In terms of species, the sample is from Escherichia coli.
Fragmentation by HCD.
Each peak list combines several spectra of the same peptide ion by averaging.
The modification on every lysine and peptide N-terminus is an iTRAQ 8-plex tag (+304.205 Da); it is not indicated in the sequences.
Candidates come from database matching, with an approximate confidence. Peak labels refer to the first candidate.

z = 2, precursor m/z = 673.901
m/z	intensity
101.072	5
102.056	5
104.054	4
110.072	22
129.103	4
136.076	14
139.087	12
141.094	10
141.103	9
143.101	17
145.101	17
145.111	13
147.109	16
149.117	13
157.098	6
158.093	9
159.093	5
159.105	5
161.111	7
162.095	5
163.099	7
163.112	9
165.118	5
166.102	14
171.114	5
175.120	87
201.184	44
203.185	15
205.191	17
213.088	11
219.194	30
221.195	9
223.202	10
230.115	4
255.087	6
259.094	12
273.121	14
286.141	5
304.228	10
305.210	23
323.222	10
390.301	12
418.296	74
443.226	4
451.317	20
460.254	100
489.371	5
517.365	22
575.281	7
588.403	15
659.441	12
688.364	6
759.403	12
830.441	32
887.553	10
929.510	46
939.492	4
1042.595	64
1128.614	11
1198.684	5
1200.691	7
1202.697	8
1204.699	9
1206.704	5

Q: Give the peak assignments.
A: 175.120 y1, 460.254 y4, 575.281 y5, 688.364 y6, 759.403 y7, 830.441 y8, 929.510 y9, 418.296 b1, 517.365 b2, 588.403 b3, 659.441 b4, 887.553 b6, 158.093 y1-NH3, 273.121 y2-NH3, 443.226 y4-NH3, 390.301 a1, 489.371 a2, 171.114 int VA, 286.141 int IDG, 305.210 cleaved tag

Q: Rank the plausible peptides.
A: LVAAIDGIDR
Conf.: very strong, 99%

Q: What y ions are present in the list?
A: y1, y4, y5, y6, y7, y8 and y9.

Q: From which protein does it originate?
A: tRNA-2-methylthio-N(6)-dimethylallyladenosine synthase (miaB, P0AEI1), residues 224 to 233.